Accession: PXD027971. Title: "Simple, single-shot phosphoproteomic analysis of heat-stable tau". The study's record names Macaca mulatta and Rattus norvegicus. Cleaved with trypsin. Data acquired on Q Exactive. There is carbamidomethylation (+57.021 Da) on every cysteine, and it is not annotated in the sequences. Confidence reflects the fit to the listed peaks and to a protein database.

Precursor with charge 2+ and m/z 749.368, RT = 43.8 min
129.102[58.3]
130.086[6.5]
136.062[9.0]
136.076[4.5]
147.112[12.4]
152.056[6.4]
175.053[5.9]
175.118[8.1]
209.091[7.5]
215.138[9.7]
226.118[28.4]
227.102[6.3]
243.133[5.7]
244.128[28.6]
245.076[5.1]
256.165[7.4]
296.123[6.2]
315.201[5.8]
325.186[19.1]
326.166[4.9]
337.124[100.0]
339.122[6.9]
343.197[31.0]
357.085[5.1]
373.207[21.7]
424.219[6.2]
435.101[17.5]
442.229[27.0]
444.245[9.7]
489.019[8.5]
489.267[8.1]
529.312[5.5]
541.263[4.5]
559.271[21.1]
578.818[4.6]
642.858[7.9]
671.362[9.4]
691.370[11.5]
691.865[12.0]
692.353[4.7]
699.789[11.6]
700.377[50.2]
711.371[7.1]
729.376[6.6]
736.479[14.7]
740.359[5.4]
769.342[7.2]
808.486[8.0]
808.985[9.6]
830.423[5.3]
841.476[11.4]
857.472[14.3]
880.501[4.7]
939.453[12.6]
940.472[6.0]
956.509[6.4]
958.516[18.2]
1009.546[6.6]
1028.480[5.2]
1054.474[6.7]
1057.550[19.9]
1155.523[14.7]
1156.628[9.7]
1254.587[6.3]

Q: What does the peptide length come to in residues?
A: Residues: 13.

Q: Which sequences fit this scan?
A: DKVTDGITKS(ph)PEK (very likely)

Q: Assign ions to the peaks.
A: 147.112 y1, 373.207 y3, 769.342 y6, 939.453 y8, 1054.474 y9, 1155.523 y10, 1254.587 y11, 244.128 b2, 343.197 b3, 444.245 b4, 559.271 b5, 729.376 b7, 830.423 b8, 958.516 b9, 129.102 y1-H2O, 130.086 y1-NH3, 442.229 y4-H3PO4, 841.476 y8-H3PO4, 956.509 y9-H3PO4, 1057.550 y10-H3PO4, 642.858 y12-H3PO4²⁺, 226.118 b2-H2O, 227.102 b2-NH3, 325.186 b3-H2O, 326.166 b3-NH3, 541.263 b5-H2O, 711.371 b7-H2O, 315.201 a3, 700.377 p-H3PO4²⁺, 740.359 p-H2O²⁺, 215.138 internal IT

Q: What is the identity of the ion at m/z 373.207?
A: Peak m/z 373.207 -> y3: the last 3 residues (PEK), charge 1+.

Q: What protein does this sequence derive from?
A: Microtubule-associated protein 2 (Map2, P15146, Rattus norvegicus), residues 1532 to 1544.